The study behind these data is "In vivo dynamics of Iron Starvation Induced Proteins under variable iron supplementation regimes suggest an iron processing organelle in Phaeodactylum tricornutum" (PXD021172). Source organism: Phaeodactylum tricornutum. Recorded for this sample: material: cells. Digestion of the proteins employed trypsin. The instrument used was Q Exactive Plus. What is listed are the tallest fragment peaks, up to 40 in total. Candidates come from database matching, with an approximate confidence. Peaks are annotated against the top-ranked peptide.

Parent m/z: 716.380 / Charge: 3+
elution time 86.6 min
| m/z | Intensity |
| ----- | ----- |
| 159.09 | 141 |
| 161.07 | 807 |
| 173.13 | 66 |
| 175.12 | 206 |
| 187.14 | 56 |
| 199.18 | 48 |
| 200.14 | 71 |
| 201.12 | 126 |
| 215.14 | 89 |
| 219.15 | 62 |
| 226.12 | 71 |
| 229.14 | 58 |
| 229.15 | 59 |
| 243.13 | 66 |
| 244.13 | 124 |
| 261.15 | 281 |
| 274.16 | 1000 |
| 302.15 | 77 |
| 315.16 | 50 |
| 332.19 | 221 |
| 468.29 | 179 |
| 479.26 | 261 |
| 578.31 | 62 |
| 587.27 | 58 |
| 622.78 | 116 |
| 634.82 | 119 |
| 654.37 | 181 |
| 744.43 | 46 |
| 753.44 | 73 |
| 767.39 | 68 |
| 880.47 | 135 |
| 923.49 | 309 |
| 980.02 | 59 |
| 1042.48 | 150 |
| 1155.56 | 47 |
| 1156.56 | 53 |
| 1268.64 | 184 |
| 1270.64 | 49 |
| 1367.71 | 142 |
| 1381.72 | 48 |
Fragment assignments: 261.15 y2 +NK; 332.19 y3 +A; 479.26 y4 +F; 578.31 y5 +V; 744.43 y13(2+); 923.49 y16(2+) +NED; 980.02 y17(2+) +L; 302.15 b2 +[Carbamidomethyl]-ML; 587.27 b9(2+); 622.78 b10(2+) +A; 244.13 y2-NH3; 315.16 y3-NH3; 161.07 a1; 274.16 a2; 215.14 int. EL-CO; 243.13 int. EL
Proposed peptides:
  [Carbamidomethyl]-MLNEDELRDAVLLVFANK - doubtful
  M[Carbamidomethyl]LNEDELRDAVLLVFANK - doubtful
The fragments leave the site open.